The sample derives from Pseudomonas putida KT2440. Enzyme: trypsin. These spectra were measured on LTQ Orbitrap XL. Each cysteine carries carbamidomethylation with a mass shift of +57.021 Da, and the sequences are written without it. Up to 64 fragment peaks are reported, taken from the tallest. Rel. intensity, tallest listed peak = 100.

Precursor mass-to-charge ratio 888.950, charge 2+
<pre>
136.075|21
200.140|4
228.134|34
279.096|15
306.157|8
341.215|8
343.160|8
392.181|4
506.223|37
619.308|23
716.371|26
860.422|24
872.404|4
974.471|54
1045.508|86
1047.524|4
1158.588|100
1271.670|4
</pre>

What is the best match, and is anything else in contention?
YDINILANGSPAIEMR
Probability: 99%

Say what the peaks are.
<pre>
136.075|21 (imm(Y))
200.140|4 (internal IN-28)
228.134|34 (internal IN)
279.096|15 (b_2)
306.157|8 (y_2)
341.215|8 (internal INI)
343.160|8 (internal DIN)
392.181|4 (b_3)
506.223|37 (b_4)
619.308|23 (b_5)
716.371|26 (y_6)
860.422|24 (y_8)
872.404|4 (unassigned)
974.471|54 (y_9)
1045.508|86 (y_10)
1047.524|4 (unassigned)
1158.588|100 (b_11)
1271.670|4 (y_12)
</pre>

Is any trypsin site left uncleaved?
It has none.

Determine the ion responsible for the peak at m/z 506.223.
m/z 506.223 is labelled b_4, which refers to the first 4 residues (YDIN), charge 1+.

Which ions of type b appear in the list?
b2, b3, b4, b5 and b11.

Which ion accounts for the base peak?
For m/z 1158.588, the assignment is b_11: the first 11 residues (YDINILANGSP), charge 1+.